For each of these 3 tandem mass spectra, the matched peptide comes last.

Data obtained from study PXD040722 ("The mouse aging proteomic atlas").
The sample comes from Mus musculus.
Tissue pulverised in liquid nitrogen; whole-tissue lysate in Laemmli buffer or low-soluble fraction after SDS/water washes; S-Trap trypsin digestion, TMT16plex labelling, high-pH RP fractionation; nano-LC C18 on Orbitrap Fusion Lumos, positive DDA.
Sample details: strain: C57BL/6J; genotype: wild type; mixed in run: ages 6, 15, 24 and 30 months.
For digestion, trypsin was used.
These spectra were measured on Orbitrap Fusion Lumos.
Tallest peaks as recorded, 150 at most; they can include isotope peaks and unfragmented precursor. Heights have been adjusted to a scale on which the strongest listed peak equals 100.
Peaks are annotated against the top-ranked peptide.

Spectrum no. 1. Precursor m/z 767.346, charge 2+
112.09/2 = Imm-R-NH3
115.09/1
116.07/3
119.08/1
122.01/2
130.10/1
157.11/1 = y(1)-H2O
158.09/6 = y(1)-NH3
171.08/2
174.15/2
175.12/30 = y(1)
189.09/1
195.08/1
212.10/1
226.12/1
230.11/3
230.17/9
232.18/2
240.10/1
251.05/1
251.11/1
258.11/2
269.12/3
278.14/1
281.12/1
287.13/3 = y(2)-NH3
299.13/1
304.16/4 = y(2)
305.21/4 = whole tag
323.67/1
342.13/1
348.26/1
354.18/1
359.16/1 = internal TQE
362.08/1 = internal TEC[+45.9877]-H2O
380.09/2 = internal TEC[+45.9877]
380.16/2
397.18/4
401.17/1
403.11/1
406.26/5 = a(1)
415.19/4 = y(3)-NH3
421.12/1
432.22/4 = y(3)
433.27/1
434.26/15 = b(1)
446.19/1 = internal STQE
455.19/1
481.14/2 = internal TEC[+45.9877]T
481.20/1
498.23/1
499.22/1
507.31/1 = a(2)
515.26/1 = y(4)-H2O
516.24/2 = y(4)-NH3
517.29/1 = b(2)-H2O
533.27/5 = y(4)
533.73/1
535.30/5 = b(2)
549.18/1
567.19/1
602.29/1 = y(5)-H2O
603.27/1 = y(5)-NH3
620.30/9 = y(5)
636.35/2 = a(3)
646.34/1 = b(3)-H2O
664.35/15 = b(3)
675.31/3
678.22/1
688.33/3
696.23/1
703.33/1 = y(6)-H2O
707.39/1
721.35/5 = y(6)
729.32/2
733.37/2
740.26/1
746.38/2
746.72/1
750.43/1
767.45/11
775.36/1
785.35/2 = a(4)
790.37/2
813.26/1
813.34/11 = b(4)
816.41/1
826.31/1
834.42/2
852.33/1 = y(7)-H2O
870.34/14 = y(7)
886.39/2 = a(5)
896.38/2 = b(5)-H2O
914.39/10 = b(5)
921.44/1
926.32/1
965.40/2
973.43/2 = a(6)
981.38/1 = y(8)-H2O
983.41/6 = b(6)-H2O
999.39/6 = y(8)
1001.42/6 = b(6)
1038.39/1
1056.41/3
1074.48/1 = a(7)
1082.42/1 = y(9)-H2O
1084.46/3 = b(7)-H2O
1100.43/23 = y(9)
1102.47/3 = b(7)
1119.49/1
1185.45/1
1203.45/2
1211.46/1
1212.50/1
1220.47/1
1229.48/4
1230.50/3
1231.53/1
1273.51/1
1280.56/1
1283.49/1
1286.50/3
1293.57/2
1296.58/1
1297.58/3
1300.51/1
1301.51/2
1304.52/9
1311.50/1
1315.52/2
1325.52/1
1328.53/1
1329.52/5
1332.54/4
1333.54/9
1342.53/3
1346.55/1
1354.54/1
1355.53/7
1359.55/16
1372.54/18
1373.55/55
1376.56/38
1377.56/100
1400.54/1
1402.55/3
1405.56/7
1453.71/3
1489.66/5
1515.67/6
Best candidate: [+304.2071]-ETEC[+45.9877]TSTQER (90%)

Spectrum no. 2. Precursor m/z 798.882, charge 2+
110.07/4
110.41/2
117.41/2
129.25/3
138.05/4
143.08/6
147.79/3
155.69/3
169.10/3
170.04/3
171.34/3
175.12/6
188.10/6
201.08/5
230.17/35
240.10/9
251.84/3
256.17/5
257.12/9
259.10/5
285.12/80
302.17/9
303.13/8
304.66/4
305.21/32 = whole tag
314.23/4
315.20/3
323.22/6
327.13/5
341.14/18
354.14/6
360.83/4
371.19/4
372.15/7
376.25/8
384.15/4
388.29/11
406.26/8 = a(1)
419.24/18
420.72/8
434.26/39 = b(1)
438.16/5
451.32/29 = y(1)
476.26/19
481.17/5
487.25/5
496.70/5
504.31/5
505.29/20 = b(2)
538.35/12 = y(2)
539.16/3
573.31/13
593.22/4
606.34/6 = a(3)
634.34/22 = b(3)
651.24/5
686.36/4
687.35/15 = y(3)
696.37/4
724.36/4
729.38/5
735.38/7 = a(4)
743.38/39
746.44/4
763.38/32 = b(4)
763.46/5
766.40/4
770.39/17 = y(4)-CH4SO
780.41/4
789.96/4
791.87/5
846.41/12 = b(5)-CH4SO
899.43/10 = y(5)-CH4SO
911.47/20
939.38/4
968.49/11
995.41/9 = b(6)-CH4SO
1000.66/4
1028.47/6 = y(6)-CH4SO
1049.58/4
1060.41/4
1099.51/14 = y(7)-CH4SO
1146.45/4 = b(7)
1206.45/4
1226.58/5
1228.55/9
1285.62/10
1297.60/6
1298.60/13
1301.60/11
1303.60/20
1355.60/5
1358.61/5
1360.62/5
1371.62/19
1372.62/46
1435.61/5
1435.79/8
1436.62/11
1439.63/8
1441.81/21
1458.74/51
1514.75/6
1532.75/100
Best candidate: [+304.2071]-EAEEM[+15.9949]C[+45.9877]SK[+304.2071] (90%)

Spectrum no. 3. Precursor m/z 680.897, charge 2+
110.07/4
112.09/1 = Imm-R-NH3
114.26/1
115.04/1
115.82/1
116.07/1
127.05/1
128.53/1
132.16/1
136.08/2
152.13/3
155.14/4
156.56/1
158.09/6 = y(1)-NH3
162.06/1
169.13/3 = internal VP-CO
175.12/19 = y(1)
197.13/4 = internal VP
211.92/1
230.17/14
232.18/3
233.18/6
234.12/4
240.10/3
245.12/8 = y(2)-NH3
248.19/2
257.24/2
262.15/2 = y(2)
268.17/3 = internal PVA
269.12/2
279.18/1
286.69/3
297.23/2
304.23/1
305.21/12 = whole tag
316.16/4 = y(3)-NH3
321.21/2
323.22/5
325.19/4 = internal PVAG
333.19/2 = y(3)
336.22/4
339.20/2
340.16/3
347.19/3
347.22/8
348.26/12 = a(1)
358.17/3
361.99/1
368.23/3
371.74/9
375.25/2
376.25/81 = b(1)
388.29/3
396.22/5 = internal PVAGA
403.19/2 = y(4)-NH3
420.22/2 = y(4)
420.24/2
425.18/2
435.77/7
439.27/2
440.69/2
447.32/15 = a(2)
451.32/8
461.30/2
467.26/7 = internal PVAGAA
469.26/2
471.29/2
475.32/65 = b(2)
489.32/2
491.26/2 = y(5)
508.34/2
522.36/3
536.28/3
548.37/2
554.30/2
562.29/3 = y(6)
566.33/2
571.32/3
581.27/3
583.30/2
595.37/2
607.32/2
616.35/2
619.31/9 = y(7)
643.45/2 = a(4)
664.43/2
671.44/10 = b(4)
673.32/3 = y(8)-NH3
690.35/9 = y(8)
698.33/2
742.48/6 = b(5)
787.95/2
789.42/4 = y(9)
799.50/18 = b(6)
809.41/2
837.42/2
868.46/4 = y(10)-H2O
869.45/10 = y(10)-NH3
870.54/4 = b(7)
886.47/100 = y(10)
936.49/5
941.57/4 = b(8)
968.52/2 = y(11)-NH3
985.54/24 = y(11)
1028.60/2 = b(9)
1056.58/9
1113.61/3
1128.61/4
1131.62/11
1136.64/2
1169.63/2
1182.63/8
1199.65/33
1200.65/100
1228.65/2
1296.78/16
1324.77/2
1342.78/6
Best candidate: [TMTpro]-AVPVAGAASASR (99%)